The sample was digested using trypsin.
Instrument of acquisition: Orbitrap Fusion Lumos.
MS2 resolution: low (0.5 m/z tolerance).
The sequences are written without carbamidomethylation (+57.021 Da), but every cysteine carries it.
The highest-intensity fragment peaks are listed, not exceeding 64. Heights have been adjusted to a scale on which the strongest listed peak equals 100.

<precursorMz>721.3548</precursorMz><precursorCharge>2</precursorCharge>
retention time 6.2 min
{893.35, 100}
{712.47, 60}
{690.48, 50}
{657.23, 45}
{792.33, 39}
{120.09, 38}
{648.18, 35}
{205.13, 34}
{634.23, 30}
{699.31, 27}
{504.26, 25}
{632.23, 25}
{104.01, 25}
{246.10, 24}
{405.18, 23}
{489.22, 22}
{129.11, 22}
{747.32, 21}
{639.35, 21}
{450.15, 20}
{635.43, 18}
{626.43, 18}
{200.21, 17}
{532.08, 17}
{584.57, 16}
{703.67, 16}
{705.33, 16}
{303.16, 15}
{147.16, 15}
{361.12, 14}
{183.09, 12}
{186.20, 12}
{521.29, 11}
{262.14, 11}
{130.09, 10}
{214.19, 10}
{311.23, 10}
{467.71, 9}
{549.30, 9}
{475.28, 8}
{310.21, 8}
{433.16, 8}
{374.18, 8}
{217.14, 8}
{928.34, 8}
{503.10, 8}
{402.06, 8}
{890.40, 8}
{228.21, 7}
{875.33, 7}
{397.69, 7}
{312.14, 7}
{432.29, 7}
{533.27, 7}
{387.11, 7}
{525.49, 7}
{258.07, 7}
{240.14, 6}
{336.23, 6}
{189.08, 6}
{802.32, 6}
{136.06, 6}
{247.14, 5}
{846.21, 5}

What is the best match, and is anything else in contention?
FGMNVTSSEKVDK
Estimated confidence: 0.99

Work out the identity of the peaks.
y1 (147.16), y2 (262.14), y3 (361.12), y4 (489.22), y6 (705.33), y7 (792.33), y8 (893.35), b2 (205.13), b4 (450.15), b5 (549.30), y1-18 (129.11), y8-18 (875.33), b4-17 (433.16), b5-17 (532.08), b6-18 (632.23), y12^2+ or b12^2+ (648.18), precursor-18^2+ (712.47), imm M (104.01), b5-17 isotope (533.27)

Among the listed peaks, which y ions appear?
y1, y2, y3, y4, y6, y7 and y8.

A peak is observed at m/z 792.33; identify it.
That peak, m/z 792.33, is y7: the last 7 residues (SSEKVDK), charge 1+.